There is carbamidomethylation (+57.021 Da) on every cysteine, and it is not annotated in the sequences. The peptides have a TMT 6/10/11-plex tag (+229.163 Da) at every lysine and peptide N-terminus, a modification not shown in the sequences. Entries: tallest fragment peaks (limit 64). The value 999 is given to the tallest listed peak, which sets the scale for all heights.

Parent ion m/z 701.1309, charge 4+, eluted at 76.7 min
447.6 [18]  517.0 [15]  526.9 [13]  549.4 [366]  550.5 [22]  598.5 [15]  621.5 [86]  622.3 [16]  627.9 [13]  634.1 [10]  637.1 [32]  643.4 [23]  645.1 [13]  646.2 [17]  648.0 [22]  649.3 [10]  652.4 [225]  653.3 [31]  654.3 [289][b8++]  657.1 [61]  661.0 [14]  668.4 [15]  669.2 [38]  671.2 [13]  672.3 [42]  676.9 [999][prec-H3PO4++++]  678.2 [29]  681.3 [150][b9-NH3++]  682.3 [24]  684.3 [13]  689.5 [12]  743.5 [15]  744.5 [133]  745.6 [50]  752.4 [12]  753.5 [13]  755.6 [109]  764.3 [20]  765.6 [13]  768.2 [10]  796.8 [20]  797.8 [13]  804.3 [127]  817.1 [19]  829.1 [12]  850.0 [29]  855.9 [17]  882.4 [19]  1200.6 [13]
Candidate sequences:
* S[Phospho]PAEAKSPAAVKS[Phospho]PGEAK - 0.40
* SPAEAKS[Phospho]PAAVKS[Phospho]PGEAK - 0.35
* S[Phospho]PAEAKS[Phospho]PAAVKSPGEAK - 0.10
* other - 0.15
These differ only in where the modification sits.
Neutral mass: 2800.494 Da

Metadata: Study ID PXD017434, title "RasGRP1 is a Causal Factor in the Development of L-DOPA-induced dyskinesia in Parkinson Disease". The sample derives from Mus musculus. Experimental condition: material: striatum; treatment: L-DOPA; extract: phosphopeptide enrichment (Fe-NTA). Peptides were produced with trypsin as the protease. Instrument: Orbitrap Fusion, CID. The fragment scans are low resolution (about ±0.5 m/z).